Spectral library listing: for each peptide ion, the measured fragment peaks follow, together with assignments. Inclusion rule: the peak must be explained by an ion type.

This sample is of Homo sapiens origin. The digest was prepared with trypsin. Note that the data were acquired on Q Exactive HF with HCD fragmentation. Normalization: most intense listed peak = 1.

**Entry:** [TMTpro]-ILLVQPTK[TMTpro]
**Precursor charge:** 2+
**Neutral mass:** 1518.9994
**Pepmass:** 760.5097
       m/z         RA annotation
   101.072      0.013      Imm-Q
   199.181      0.013 internal LL-CO
   227.176      0.041 internal LL
   228.135      0.019 internal VQ
   305.215      0.253 cleaved tag
   390.304      0.297        a_1
   418.299      0.717        b_1
   451.321      0.302        y_1
   503.388      0.033        a_2
   531.384      0.583        b_2
   534.358      0.017    y_2-H2O
   552.369      0.080        y_2
   616.472      0.058        a_3
   631.411      0.039    y_3-H2O
   644.468      0.600        b_3
   649.422      1.000        y_3
   715.541      0.041        a_4
   743.537      0.407        b_4
   751.997      0.022 precursor-NH3 2+
   777.481      0.135        y_4
   843.601      0.036        a_5
   871.596      0.289        b_5
   876.550      0.134        y_5
   971.623      0.011    y_6-H2O
   989.635      0.080        y_6
  1069.701      0.012        b_7
  1102.719      0.091        y_7
Probability: 0.99

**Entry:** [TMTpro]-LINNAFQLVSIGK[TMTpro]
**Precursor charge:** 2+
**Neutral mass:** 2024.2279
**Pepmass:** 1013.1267
       m/z         RA annotation
   120.081      0.070      Imm-F
   305.215      0.549 cleaved tag
   390.304      0.352        a_1
   418.299      1.000        b_1
   451.319      0.291        y_1
   503.390      0.028        a_2
   508.342      0.519        y_2
   531.383      0.233        b_2
   621.427      0.186        y_3
   645.423      0.074        b_3
   708.459      0.427        y_4
   759.471      0.197        b_4
   802.512      0.059        a_5
   807.528      0.194        y_5
   830.508      0.271        b_5
   920.611      0.129        y_6
   949.581      0.046        a_6
   977.577      0.185        b_6
  1004.113      0.030 precursor-H2O 2+
  1004.615      0.113 precursor-NH3 2+
  1048.674      0.074        y_7
  1077.638      0.035        a_7
  1088.608      0.039    b_7-NH3
  1105.635      0.244        b_7
  1195.740      0.067        y_8
  1218.721      0.162        b_8
  1266.772      0.034        y_9
  1300.760      0.030    b_9-NH3
  1317.781      0.172        b_9
  1386.808      0.034   b_10-H2O
  1387.813      0.037 b_10-H2O 13C
  1404.820      0.054       b_10
  1494.852      0.034       y_11
  1499.893      0.034   b_11-H2O
  1607.949      0.050       y_12
Probability: 0.99

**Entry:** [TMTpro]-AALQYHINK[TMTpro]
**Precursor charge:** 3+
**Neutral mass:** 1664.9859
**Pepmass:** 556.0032
       m/z         RA annotation
   101.071      0.093      Imm-Q
   110.072      1.000      Imm-H
   136.076      0.426      Imm-Y
   223.156      0.088 internal HI-CO
   251.151      0.046 internal HI
   273.135      0.078 internal YH-CO
   301.130      0.067 internal YH
   305.215      0.173 cleaved tag
   313.187      0.016 internal ALQ
   348.257      0.024        a_1
   376.252      0.132        b_1
   408.257      0.071     y_4 2+
   414.214      0.031 internal YHI
   419.295      0.021        a_2
   447.289      0.349        b_2
   451.321      0.275        y_1
   489.790      0.017     y_5 2+
   494.781      0.079     b_6 2+
   532.379      0.039        a_3
   547.357      0.016    y_2-H2O
   548.337      0.067    y_2-NH3
   560.373      0.343        b_3
   565.364      0.658        y_2
   660.439      0.061    y_3-H2O
   661.428      0.035    y_3-NH3
   678.448      0.314        y_3
   688.432      0.641        b_4
   815.508      0.086        y_4
   823.503      0.098        a_5
   851.496      0.349        b_5
   960.560      0.029        a_6
   978.571      0.048        y_5
   988.556      0.038        b_6
Probability: 0.99

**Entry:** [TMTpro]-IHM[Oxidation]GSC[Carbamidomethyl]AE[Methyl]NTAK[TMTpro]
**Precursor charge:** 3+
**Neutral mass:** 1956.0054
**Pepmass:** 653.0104
       m/z         RA annotation
   110.072      0.324      Imm-H
   188.103      0.041 internal NT-CO
   205.065      0.052 internal M[Oxidation]G
   215.103      0.036 internal AE[Methyl]
   216.098      0.069 internal NT
   232.075      0.076 internal C[Carbamidomethyl]A
   258.109      0.030 internal E[Methyl]N
   278.182      0.313     b_2 2+
   305.215      0.271 cleaved tag
   351.700      0.166     b_3 2+
   360.716      0.031 y_4-NH3 2+
   375.134      0.036 internal C[Carbamidomethyl]AE[Methyl]
   380.211      0.174     b_4 2+
   390.304      0.187        a_1
   414.722      0.177 b_5-H2O 2+
   418.299      0.583        b_1
   423.727      0.195     b_5 2+
   432.240      0.052 y_5-NH3 2+
   451.321      1.000        y_1
   494.735      0.218 b_6-H2O 2+
   503.743      0.262     b_6 2+
   522.358      0.900        y_2
   527.364      0.208        a_2
   530.255      0.033 b_7-H2O 2+
   539.262      0.240     b_7 2+
   555.358      0.666        b_2
   605.397      0.082    y_3-H2O
   610.791      0.074     b_8 2+
   623.406      0.626        y_3
   638.395      0.084  b_3-CH4SO
   667.813      0.094     b_9 2+
   695.418      0.046  b_4-CH4SO
   702.395      0.048        b_3
   719.440      0.119    y_4-H2O
   720.423      0.186    y_4-NH3
   737.450      0.559        y_4
   759.419      0.033        b_4
   782.454      0.064  b_5-CH4SO
   846.447      0.046        b_5
   862.495      0.045    y_5-H2O
   863.478      0.101    y_5-NH3
   880.507      0.192        y_5
   934.519      0.051    y_6-NH3
   942.481      0.033  b_6-CH4SO
   951.546      0.125        y_6
  1013.520      0.069  b_7-CH4SO
  1077.514      0.057        b_7
Probability: 0.90

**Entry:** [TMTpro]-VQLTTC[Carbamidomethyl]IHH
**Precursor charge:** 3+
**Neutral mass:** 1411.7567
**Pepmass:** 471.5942
       m/z         RA annotation
   101.071      0.226      Imm-Q
   110.072      1.000      Imm-H
   156.077      0.488        y_1
   223.156      0.058 internal IH-CO
   251.151      0.056 internal IH
   262.086      0.049 internal TC[Carbamidomethyl]
   275.125      0.334    y_2-H2O
   293.136      0.160        y_2
   305.215      0.251 cleaved tag
   345.123      0.017 internal TTC[Carbamidomethyl]-H2O
   363.133      0.035 internal TTC[Carbamidomethyl]
   375.169      0.029 internal TC[Carbamidomethyl]I
   376.288      0.223        a_1
   404.283      0.936        b_1
   406.219      0.044        y_3
   411.181      0.079 internal C[Carbamidomethyl]IH
   504.347      0.060        a_2
   512.229      0.066 internal TC[Carbamidomethyl]IH
   515.317      0.019    b_2-NH3
   532.342      0.766        b_2
   566.250      0.064        y_4
   617.430      0.033        a_3
   628.401      0.034    b_3-NH3
   645.427      0.121        b_3
   667.300      0.133        y_5
   728.461      0.020    b_4-H2O
   750.338      0.018    y_6-H2O
   768.346      0.098        y_6
   881.430      0.021        y_7
Probability: 0.99